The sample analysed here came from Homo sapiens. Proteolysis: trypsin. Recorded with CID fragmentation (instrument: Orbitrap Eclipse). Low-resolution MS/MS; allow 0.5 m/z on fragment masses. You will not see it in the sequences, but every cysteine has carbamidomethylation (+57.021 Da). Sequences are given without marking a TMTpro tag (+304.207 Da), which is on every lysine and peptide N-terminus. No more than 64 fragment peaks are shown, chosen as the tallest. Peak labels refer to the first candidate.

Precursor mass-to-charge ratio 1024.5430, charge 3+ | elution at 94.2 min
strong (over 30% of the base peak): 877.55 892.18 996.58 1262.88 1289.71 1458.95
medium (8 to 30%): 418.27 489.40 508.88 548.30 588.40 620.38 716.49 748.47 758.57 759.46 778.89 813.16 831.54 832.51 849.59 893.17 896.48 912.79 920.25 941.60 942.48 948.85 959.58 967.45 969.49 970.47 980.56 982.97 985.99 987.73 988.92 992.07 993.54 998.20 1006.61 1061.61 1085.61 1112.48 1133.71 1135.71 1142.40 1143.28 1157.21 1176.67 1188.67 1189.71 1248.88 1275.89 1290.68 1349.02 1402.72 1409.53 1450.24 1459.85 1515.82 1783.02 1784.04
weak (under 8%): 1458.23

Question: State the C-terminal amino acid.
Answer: Histidine, i.e. H.

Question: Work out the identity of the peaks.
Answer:
ion	m/z
y5	548.30
y7	759.46
y8	896.48
y12	1402.72
y13	1515.82
y13^2+	758.57
y17^2+	948.85
y24^2+	1349.02
b2	489.40
b3	588.40
b4	716.49
b5	831.54
b6	959.58
b8	1176.67
b12^2+	778.89
b18^2+	1157.21
b20^2+	1262.88
b23^2+	1409.53
b24^2+	1458.95
y9-H2O	993.54
b6-H2O	941.60
y16^2+ or b14^2+	892.18
b9 or y11	1289.71
y16 or b14	1783.02
b5 isotope	832.51
b6-H2O isotope	942.48

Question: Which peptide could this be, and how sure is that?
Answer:
* AIVQDQGCLPGLILFMDHPNPPVVH [almost certain, 99%]

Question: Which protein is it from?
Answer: Armadillo repeat-containing protein 1 (ARMC1, Q9NVT9), residues 33 to 57.